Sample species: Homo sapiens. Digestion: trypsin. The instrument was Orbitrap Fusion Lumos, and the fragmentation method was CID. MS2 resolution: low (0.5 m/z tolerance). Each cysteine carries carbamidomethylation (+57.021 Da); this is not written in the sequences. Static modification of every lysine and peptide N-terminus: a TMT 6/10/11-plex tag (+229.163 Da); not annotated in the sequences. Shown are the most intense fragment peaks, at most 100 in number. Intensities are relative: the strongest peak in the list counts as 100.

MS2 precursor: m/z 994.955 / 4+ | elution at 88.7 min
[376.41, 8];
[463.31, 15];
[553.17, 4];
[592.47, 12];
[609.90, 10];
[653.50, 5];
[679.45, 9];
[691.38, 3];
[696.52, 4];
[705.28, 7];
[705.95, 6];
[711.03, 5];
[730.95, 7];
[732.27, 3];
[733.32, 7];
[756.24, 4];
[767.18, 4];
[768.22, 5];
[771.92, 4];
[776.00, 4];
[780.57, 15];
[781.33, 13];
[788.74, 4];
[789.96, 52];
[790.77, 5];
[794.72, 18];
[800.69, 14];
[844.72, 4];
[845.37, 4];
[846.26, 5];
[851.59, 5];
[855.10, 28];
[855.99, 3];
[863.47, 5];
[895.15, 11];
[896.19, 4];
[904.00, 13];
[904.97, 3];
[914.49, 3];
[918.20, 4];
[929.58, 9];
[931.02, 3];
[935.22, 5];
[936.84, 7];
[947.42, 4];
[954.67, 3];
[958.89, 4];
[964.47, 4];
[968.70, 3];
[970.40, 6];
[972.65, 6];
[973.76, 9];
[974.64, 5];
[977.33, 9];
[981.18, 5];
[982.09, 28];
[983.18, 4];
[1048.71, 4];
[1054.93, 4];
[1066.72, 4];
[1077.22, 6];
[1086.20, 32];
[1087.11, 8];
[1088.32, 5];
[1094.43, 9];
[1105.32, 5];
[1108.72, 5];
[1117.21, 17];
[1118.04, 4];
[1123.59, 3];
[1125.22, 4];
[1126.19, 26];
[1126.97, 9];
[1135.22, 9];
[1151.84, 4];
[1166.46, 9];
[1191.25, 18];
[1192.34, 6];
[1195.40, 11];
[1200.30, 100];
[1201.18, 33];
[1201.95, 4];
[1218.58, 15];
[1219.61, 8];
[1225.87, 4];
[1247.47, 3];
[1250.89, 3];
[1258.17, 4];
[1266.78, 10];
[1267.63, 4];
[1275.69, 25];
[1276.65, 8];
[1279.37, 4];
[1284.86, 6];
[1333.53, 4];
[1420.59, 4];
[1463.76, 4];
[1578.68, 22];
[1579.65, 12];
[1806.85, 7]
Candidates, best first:
1) SNDSTEQNLSDGTPMPDSYPTTPSSTDAATSESK | secure, 99%
Elemental formula: C157[13C]8H260N40[15N]2O69S
Monoisotopic mass: 3975.8057 Da
Share of listed intensity explained: 48%
Source protein: E3 ubiquitin-protein ligase HUWE1 (HUWE1, Q7Z6Z7)
Organism: Homo sapiens
Neutral mass: 3975.791 Da
Order not fixed by the main ion series: S1-E6, Q7-L9, S10-T13, P14-M15, P16-Y19, P20-A28
Marked peaks:
376.41  y1
463.31  y2
592.47  y3
609.90  b9(2+)
679.45  y4
780.57  y5
789.96  b13(2+)
845.37  b6-H2O
851.59  y6
855.10  y15(2+)
863.47  b6
904.00  b15(2+)
1086.20  y19(2+)
1126.19  b19-H2O(2+)
1135.22  b19(2+)
1191.25  y21-H2O(2+)
1200.30  y21(2+)
1218.58  b9
1219.61  b9 M+1
1275.69  b22-H2O(2+)
1578.68  b13
1579.65  b13 M+1
1806.85  b15